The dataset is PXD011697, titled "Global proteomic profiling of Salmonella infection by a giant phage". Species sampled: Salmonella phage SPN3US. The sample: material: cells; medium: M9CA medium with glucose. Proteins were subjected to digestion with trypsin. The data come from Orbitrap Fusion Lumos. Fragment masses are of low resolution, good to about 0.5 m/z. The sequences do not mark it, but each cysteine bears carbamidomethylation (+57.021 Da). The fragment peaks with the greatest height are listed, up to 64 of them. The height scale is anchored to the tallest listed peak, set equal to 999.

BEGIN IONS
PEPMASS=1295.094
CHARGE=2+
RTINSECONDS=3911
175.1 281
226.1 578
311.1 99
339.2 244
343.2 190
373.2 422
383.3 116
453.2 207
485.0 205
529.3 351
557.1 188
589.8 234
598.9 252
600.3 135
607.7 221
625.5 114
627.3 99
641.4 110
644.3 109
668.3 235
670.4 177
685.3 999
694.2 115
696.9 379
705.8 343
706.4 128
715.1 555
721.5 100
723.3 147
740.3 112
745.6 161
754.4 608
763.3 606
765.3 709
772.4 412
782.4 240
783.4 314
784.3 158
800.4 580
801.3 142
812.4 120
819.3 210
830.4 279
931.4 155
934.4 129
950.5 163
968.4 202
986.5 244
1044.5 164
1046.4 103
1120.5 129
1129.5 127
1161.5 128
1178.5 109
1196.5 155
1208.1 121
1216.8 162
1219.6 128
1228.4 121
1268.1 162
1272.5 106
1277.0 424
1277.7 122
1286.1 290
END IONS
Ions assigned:
175.1	y1
373.2	y3
529.3	y4
685.3	y5
800.4	y6
986.5	y8
715.1	y12++
772.4	y13++
1129.5	y19++
670.4	b6
784.3	b7
931.4	b8
1046.4	b9
1161.5	b10
1208.1	b21++
668.3	y5-NH3
782.4	y6-H2O
783.4	y6-NH3
1286.1	p-H2O++
801.3	y6 iso1
First choice: DSEPQINFDDVDLDADDRRPTR
Est. probability: 99%
Formula: C106H165N33O43; Bonds covered: 12 of 21; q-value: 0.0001; Observed mass: 2588.173 Da; Residues whose order the peaks leave open: D1-E3, P4-I6, V11-D14, A15-D16, P20-T21